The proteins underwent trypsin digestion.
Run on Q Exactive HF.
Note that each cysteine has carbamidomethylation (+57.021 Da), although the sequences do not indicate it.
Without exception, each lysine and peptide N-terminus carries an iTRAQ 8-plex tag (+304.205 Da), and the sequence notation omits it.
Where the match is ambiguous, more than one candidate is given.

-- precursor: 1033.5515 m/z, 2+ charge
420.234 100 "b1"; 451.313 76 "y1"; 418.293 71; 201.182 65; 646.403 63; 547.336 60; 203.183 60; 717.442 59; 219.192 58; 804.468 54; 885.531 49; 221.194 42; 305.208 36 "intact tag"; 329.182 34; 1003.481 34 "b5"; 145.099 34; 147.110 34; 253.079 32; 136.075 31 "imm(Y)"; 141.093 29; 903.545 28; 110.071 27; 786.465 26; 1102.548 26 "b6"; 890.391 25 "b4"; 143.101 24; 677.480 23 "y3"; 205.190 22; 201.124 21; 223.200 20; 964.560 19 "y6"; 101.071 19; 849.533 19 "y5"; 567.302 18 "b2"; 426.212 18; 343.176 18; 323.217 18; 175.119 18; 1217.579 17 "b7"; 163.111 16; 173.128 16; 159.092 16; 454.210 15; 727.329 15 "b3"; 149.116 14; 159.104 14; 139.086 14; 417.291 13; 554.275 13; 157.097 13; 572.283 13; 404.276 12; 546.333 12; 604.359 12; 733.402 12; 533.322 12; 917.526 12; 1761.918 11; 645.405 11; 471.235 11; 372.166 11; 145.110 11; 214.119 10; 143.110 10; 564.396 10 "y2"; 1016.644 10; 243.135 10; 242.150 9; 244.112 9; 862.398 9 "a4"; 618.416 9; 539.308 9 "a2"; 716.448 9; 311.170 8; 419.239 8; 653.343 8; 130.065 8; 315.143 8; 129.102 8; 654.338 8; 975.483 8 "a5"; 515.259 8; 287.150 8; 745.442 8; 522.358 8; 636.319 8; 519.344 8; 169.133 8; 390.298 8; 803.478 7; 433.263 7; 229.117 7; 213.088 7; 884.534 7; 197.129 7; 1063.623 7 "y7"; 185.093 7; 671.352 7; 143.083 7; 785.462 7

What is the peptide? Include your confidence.
DFCYLVN[+0.9840]GN[+0.9840]LLK
Confidence: very strong

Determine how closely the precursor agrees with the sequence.
The theoretical value, m/z 1033.5580, yields a relative error of -6.3 ppm.